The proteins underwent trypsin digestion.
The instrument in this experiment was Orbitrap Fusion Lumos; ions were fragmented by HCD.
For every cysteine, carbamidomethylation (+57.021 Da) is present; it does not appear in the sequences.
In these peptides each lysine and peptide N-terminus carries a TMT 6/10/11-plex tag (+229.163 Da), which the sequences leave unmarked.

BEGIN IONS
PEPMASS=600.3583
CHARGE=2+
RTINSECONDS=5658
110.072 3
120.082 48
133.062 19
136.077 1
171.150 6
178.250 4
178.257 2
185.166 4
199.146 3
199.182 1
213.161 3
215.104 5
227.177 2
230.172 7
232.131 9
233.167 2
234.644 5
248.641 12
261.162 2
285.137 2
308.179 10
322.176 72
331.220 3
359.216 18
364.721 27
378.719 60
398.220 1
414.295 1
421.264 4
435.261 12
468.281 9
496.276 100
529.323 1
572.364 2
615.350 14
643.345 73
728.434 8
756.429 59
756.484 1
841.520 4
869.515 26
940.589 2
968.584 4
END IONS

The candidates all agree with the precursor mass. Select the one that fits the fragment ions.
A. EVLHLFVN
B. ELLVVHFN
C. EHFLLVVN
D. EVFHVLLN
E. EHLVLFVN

Chosen: C (EHFLLVVN).

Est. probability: 0.99
Interpreted peaks: 133.06 is y1 +N, 232.13 is y2 +V, 359.22 is b1 +E, 496.28 is b2 +H, 643.35 is b3 +F, 756.43 is b4 +L, 378.72 is b4++, 869.52 is b5 +L, 435.26 is b5++, 968.58 is b6 +V, 215.10 is y2-NH3, 331.22 is a1, 468.28 is a2, 615.35 is a3, 728.43 is a4, 841.52 is a5, 940.59 is a6, 171.15 is internal VV-CO, 185.17 is internal LV-CO, 199.15 is internal VV, 199.18 is internal LL-CO, 213.16 is internal LV, 227.18 is internal LL, 233.17 is internal FL-CO, 261.16 is internal FL, 285.14 is internal HF, 398.22 is internal HFL, 110.07 is immonium H, 120.08 is immonium F, 230.17 is intact tag